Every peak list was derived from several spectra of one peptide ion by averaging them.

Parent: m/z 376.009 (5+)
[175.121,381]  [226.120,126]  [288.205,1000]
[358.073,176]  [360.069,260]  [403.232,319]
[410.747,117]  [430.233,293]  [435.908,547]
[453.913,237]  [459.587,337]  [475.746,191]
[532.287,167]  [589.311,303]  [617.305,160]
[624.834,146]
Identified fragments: y1 = 175.121 | b2-NH3 = 226.120 | y2 = 288.205 | y3 = 403.232 | b7^2 = 410.747 | b11^3 = 435.908 | b12^3 = 459.587
Peptide: KNLPRPNVDRDAPDIR
P(correct): 90%
Molecular formula: C79H134N28O25
Share of listed intensity explained: 59%
Source protein: Ribosomal RNA large subunit methyltransferase K/L (rlmL, P75864)
Position in protein: 123-138
Order not fixed by the main ion series: K1-N7, V8-D11

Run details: Species: Escherichia coli. Precursors were fragmented using HCD.